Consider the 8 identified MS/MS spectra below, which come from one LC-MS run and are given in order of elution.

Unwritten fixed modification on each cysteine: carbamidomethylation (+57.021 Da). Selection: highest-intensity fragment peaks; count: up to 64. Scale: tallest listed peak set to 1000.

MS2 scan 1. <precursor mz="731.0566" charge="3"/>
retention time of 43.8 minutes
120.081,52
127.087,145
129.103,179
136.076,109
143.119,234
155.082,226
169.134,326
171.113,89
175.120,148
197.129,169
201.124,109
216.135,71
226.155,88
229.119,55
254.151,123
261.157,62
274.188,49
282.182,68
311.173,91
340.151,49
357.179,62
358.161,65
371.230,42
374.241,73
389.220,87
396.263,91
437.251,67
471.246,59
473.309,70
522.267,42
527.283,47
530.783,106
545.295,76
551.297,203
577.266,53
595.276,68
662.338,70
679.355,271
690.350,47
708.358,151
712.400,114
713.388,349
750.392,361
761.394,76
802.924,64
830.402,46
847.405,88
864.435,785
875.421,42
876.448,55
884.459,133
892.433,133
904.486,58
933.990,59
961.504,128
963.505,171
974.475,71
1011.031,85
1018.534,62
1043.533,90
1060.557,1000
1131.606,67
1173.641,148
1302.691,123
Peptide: ISN(+0.98)ARAFKELPVNAQNYVR
Match confidence: strong
Alternative assignments: none found
Fragment assignments: 120.08 [imm F]; 136.08 [imm Y]; 169.13 [internal PV-CO]; 175.12 [y1]; 197.13 [internal PV]; 201.12 [b2]; 274.19 [y2]; 311.17 [internal PVN]; 371.23 [internal KEL]; 437.25 [y3]; 522.27 [y9-NH3 2+]; 530.78 [y9 2+]; 551.30 [y4]; 679.36 [y5]; 750.39 [y6]; 761.39 [b7]; 847.41 [y7-NH3]; 864.44 [y7]; 963.51 [y8]; 1018.53 [b9]; 1043.53 [y9-NH3]; 1060.56 [y9]; 1173.64 [y10]; 1302.69 [y11]

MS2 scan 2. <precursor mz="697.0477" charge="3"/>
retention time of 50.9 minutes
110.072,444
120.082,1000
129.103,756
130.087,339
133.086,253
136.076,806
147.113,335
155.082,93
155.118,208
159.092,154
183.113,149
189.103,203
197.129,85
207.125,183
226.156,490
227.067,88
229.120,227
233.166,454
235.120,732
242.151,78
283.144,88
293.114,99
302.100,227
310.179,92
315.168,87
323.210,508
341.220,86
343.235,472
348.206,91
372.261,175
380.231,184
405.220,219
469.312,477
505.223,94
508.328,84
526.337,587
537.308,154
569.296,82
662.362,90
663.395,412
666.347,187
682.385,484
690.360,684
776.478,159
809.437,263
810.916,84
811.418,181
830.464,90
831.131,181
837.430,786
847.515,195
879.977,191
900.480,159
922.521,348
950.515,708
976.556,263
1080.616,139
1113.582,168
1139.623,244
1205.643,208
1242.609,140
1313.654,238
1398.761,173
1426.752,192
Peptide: VRDGVYFLYEALHGPPKK
Match confidence: very strong
Alternative assignments: none found
Fragment assignments: 110.07 [imm H]; 120.08 [imm F]; 129.10 [y1-H2O]; 130.09 [y1-NH3]; 136.08 [imm Y]; 147.11 [y1]; 155.08 [internal GP]; 226.16 [internal PK]; 293.11 [internal YE]; 323.21 [internal PPK]; 372.26 [y3]; 380.23 [y7-NH3 2+]; 469.31 [y4]; 526.34 [y5]; 662.36 [a6]; 663.40 [y6]; 690.36 [b6]; 776.48 [y7]; 809.44 [a7]; 810.92 [b14 2+]; 837.43 [b7]; 847.52 [y8]; 922.52 [a8]; 950.52 [b8]; 976.56 [y9]; 1113.58 [b9]; 1139.62 [y10]; 1242.61 [b10]; 1313.65 [b11]; 1426.75 [b12]

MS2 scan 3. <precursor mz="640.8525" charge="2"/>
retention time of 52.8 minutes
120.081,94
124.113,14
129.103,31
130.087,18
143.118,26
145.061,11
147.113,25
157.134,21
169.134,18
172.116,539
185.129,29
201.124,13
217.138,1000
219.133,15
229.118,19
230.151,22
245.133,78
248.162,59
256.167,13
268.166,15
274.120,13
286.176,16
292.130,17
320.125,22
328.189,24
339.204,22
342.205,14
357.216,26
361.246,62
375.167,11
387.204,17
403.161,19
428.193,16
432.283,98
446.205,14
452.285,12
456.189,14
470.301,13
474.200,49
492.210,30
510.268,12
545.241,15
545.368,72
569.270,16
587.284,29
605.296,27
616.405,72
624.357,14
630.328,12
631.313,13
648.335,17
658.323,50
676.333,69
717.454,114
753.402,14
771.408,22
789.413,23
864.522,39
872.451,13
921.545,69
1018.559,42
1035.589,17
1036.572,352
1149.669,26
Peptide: MIN(+0.98)GFTALALTK
Match confidence: very strong
Alternative assignments: none found
Fragment assignments: 120.08 [imm F]; 129.10 [y1-H2O]; 130.09 [y1-NH3]; 147.11 [y1]; 157.13 [internal AL-CO]; 185.13 [internal AL]; 201.12 [internal IN(+0.98)-CO]; 217.14 [a2]; 229.12 [internal IN(+0.98)]; 230.15 [y2-H2O]; 245.13 [b2]; 248.16 [y2]; 256.17 [internal ALA]; 268.17 [internal TAL-H2O]; 286.18 [internal TAL]; 320.13 [internal N(+0.98)GF]; 357.22 [internal TALA]; 361.25 [y3]; 432.28 [y4]; 545.37 [y5]; 616.41 [y6]; 717.45 [y7]; 864.52 [y8]; 921.55 [y9]; 1018.56 [y10-H2O]; 1036.57 [y10]

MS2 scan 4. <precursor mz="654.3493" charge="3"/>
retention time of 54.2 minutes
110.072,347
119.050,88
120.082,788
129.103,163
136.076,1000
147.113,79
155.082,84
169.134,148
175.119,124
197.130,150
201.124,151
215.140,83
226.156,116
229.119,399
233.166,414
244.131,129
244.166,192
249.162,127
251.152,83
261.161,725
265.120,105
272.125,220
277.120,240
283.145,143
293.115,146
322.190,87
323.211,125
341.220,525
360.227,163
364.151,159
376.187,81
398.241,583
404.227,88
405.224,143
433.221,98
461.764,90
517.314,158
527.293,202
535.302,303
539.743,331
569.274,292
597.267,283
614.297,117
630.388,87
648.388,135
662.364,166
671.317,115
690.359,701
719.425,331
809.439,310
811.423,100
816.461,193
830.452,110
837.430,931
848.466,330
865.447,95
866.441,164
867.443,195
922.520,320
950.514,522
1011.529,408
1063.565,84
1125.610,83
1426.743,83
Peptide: VRDGVYFLYEALHGPPK
Match confidence: very strong
Alternative assignments: none found
Fragment assignments: 110.07 [imm H]; 120.08 [imm F]; 129.10 [y1-H2O]; 136.08 [imm Y]; 147.11 [y1]; 155.08 [internal GP]; 226.16 [y2-H2O]; 233.17 [internal FL-CO]; 244.17 [y2]; 251.15 [internal LH]; 261.16 [internal FL]; 265.12 [internal YE-CO]; 272.13 [internal DGV]; 293.12 [internal YE]; 322.19 [internal ALH]; 323.21 [y3-H2O]; 341.22 [y3]; 364.15 [internal YEA]; 398.24 [y4]; 405.22 [internal LHGP]; 527.29 [b5]; 535.30 [y5]; 648.39 [y6]; 662.36 [a6]; 690.36 [b6]; 719.43 [y7]; 809.44 [a7]; 830.45 [y8-H2O]; 837.43 [b7]; 848.47 [y8]; 922.52 [a8]; 950.51 [b8]; 1011.53 [y9]; 1426.74 [b12]

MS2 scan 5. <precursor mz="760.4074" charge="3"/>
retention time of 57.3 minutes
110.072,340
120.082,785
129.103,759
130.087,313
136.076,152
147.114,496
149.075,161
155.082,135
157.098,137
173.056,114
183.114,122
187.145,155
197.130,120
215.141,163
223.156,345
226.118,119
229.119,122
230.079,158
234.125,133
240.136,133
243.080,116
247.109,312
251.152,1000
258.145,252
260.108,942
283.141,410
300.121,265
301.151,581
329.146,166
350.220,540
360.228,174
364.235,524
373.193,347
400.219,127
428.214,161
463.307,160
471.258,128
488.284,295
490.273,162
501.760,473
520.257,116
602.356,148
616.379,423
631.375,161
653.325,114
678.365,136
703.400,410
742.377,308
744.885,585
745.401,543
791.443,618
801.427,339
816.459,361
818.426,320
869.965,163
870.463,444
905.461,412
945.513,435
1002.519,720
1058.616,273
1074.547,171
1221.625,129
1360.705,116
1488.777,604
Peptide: GN(+0.98)GVVIHLPGLFEEAEKNVQK
Match confidence: very strong
Alternative assignments: none found
Fragment assignments: 110.07 [imm H]; 120.08 [imm F]; 129.10 [y1-H2O]; 130.09 [y1-NH3]; 147.11 [y1]; 173.06 [b2]; 230.08 [b3]; 258.15 [y2-NH3]; 301.15 [a4]; 329.15 [b4]; 350.22 [internal VIH]; 364.24 [internal IHL]; 400.22 [y7-NH3 2+]; 428.21 [b5]; 463.31 [internal VIHL]; 471.26 [y4-NH3]; 488.28 [y4]; 616.38 [y5]; 678.37 [b7]; 744.89 [y13 2+]; 791.44 [b8]; 801.43 [y14 2+]; 816.46 [y7]; 869.97 [y15 2+]; 945.51 [b10]; 1058.62 [b11]; 1074.55 [y9]; 1221.63 [y10]; 1488.78 [y13]

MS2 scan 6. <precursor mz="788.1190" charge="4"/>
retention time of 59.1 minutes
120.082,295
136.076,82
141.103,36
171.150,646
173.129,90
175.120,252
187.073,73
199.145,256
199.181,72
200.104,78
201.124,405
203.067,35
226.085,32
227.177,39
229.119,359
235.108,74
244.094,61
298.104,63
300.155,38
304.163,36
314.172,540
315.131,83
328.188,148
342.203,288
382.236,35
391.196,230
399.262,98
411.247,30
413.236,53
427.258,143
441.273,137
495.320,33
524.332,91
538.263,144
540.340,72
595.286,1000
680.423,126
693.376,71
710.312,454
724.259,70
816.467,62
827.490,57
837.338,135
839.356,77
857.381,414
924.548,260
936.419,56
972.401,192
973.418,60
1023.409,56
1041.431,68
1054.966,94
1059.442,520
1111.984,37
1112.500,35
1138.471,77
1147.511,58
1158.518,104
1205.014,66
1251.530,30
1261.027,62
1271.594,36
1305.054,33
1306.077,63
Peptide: (+42.01)-GPVYSSKAARSGLRMCDLVSDFDGFSER
Match confidence: strong
Alternative assignments: none found
Fragment assignments: 120.08 [imm F]; 136.08 [imm Y]; 175.12 [y1]; 201.12 [internal DL-CO]; 203.07 [internal SD]; 229.12 [internal DL]; 235.11 [internal FS]; 304.16 [y2]; 328.19 [internal DLV]; 391.20 [y3]; 538.26 [y4]; 595.29 [y5]; 710.31 [y6]; 839.36 [y14 2+]; 857.38 [y7]; 972.40 [y8]; 1041.43 [y9-H2O]; 1059.44 [y9]; 1158.52 [y10]; 1271.59 [y11]

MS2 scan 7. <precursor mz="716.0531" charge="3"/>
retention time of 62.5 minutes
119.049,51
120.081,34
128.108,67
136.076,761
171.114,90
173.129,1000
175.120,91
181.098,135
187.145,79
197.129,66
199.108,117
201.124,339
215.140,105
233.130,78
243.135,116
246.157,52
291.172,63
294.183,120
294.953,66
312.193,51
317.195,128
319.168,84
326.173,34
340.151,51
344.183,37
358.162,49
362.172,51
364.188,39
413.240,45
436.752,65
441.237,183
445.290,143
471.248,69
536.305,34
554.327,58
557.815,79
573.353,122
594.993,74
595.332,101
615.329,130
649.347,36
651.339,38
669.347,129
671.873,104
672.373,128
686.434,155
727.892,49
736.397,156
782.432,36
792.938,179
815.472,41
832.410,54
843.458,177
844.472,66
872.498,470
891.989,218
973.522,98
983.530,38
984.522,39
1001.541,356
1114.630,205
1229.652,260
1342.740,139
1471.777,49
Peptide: SIYPTLEIDIEGELQKLKG
Match confidence: strong
Alternative assignments: none found
Fragment assignments: 136.08 [imm Y]; 173.13 [a2]; 201.12 [b2]; 364.19 [b3]; 436.75 [y8 2+]; 557.82 [y10 2+]; 594.99 [y16 3+]; 595.33 [y16 3+ 13C]; 615.33 [y11 2+]; 649.35 [y17 3+]; 671.87 [y12 2+]; 672.37 [y12 2+ 13C]; 686.43 [y6]; 727.89 [y13-NH3 2+]; 736.40 [y13 2+]; 792.94 [y14 2+]; 815.47 [y7]; 843.46 [y15 2+]; 872.50 [y8]; 891.99 [y16 2+]; 973.52 [y17 2+]; 983.53 [y9-H2O]; 984.52 [y9-NH3]; 1001.54 [y9]; 1114.63 [y10]; 1229.65 [y11]; 1342.74 [y12]; 1471.78 [y13]

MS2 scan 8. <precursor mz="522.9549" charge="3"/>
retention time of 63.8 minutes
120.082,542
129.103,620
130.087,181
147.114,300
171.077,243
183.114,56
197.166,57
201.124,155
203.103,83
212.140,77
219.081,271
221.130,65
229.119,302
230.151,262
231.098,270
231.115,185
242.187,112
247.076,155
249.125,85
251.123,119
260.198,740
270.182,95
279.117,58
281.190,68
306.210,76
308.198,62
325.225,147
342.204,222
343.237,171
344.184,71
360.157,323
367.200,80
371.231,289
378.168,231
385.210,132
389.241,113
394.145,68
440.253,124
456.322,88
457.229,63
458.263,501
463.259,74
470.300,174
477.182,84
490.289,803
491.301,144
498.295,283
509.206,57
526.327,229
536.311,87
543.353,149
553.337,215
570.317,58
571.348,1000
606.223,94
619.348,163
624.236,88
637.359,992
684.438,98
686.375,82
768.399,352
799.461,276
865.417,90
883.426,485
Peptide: TKLDILDMFTEIK
Match confidence: very strong
Alternative assignments: none found
Fragment assignments: 120.08 [imm F]; 129.10 [y1-H2O]; 130.09 [y1-NH3]; 147.11 [y1]; 201.12 [internal LD-CO]; 203.10 [internal TE-CO]; 212.14 [b2-H2O]; 219.08 [internal DM-CO]; 221.13 [internal FT-CO]; 229.12 [internal LD]; 230.15 [b2]; 231.10 [internal TE]; 231.12 [internal FT-H2O]; 242.19 [y2-H2O]; 247.08 [internal DM]; 249.13 [internal FT]; 251.12 [internal MF-CO]; 260.20 [y2]; 279.12 [internal MF]; 325.23 [b3-H2O]; 342.20 [internal LDI]; 343.24 [b3]; 344.18 [internal TEI]; 360.16 [internal FTE-H2O]; 371.23 [y3-H2O]; 378.17 [internal FTE]; 389.24 [y3]; 394.15 [internal DMF]; 440.25 [b4-H2O]; 457.23 [internal DILD]; 458.26 [b4]; 470.30 [internal KLDI]; 490.29 [y4]; 509.21 [internal MFTE]; 543.35 [a5]; 553.34 [b5-H2O]; 571.35 [b5]; 619.35 [y5-H2O]; 637.36 [y5]; 684.44 [b6]; 768.40 [y6]; 799.46 [b7]; 865.42 [y7-H2O]; 883.43 [y7]

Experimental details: organism=Homo sapiens. Fragmented by HCD.